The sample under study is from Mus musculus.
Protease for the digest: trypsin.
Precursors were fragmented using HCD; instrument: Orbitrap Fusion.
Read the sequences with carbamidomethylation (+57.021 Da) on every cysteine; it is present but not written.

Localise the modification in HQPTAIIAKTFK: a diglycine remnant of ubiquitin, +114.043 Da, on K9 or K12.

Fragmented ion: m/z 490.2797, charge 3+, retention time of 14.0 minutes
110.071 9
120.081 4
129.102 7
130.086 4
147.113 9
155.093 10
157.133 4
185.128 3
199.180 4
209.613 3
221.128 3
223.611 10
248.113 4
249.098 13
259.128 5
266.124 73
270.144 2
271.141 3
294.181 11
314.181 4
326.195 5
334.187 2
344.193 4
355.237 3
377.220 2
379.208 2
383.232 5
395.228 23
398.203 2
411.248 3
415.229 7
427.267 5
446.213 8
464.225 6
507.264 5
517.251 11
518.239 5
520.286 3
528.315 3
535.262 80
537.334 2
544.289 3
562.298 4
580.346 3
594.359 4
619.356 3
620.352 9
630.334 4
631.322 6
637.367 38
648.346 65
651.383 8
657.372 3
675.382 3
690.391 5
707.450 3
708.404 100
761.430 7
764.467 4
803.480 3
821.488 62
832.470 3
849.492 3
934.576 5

A modification at K9 accounts for y1 at 147.113, y2 at 294.181 and y3 at 395.228, whereas one at K12 does not. The answer is K9, corresponding to HQPTAIIAK[GG]TFK.

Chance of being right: 99%
Assignments: y5 = 708.404, b5 = 535.262, b2 = 266.124, b6 = 648.346, y6 = 821.488, y4 = 637.367, y3 = 395.228, b2-NH3 = 249.098, b5-H2O = 517.251, y2 = 294.181, b4-H2O++ = 223.611, H immonium = 110.071, y1 = 147.113, a6 = 620.352, b4-H2O = 446.213, y1-H2O = 129.102, int AK[GG]T = 415.229, b7 = 761.430, b4 = 464.225, b6-NH3 = 631.322, y7 = 934.576, b5-NH3 = 518.239, int PTAI = 383.232, int IAK[GG] = 427.267, y5-H2O = 690.391, b5-H2O++ = 259.128, a5 = 507.264, b6-H2O = 630.334, y1-NH3 = 130.086, int AK[GG]TF = 562.298, b2-H2O = 248.113, int AK[GG] = 314.181, F immonium = 120.081, int AI-CO = 157.133, int K[GG]T = 344.193, y4-H2O = 619.356, y6++ = 411.248, y6-H2O = 803.480, int IAK[GG]T = 528.315, b8 = 832.470, int AI = 185.128, int PTA = 270.144, int QPTA = 398.203, y3-H2O = 377.220